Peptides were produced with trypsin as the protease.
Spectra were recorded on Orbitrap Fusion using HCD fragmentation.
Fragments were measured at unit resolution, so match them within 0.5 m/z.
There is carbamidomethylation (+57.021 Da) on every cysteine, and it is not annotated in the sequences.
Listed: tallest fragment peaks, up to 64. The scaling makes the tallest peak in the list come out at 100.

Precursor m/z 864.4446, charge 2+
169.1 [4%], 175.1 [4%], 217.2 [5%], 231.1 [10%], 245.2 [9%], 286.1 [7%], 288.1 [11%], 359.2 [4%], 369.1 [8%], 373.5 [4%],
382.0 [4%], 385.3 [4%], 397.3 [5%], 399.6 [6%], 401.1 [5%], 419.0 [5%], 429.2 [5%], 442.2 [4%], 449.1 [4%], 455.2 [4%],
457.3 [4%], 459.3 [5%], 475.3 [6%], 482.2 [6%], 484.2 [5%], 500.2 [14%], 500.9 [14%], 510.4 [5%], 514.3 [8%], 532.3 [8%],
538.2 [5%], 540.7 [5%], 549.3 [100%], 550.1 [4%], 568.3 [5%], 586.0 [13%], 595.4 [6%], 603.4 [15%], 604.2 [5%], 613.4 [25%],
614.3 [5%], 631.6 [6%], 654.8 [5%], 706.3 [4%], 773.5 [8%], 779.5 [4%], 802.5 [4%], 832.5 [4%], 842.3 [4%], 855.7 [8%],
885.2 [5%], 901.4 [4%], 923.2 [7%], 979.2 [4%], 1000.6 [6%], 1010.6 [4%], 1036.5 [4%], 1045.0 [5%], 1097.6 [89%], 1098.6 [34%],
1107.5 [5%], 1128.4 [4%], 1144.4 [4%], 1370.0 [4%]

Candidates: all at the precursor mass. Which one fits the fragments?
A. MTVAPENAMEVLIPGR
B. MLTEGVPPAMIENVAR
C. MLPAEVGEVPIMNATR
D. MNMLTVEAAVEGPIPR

B = MLTEGVPPAMIENVAR.

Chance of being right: 99%
Marked peaks:
175.1	y1
459.3	y4
832.5	y7
1000.6	y9
500.9	y9^2
1097.6	y10
549.3	y10^2
245.2	b2
475.3	b4
532.3	b5
457.3	b4-H2O
514.3	b5-H2O
613.4	b6-H2O
217.2	a2
603.4	a6
855.7	precursor-H2O^2
614.3	b6-H2O 13C
1098.6	y10 13C